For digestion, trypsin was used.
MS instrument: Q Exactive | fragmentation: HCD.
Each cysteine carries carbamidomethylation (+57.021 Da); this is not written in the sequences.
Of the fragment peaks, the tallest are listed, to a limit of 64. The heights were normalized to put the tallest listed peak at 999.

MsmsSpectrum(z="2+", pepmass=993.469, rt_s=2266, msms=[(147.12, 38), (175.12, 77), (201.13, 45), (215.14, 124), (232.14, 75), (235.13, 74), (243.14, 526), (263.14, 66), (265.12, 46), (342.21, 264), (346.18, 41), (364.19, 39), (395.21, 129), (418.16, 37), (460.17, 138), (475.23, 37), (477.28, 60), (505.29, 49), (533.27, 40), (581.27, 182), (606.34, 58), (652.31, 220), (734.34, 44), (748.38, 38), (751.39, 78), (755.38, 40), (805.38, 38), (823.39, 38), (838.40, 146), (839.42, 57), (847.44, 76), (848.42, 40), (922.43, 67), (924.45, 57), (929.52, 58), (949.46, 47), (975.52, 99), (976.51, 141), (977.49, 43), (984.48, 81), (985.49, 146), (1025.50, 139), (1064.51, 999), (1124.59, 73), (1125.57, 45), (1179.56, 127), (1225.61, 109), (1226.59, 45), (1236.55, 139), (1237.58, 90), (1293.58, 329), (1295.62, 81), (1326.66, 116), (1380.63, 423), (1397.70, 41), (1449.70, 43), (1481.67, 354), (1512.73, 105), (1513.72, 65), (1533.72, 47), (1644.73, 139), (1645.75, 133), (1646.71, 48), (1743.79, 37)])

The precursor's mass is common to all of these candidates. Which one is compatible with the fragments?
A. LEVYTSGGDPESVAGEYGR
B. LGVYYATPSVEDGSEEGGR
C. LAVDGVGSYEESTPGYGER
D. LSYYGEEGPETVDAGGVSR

Pick A, LEVYTSGGDPESVAGEYGR.

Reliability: 99%
Identified fragments:
* 1064.51 = y10+
* 243.14 = b2+
* 1380.63 = y14+
* 1481.67 = y15+
* 1293.58 = y13+
* 342.21 = b3+
* 652.31 = y6+
* 581.27 = y5+
* 838.40 = y8+
* 1236.55 = y12+
* 1644.73 = y16+
* 395.21 = y3+
* 1179.56 = y11+
* 215.14 = a2+
* 751.39 = y7+
* 175.12 = y1+
* 232.14 = y2+
* 922.43 = b9+
* 263.14 = VY internal
* 949.46 = y9-H2O+
* 265.12 = YT internal
* 734.34 = y7-NH3+
* 346.18 = VYT-H2O internal
* 364.19 = VYT internal
* 1743.79 = y17+
* 475.23 = y9-H2O++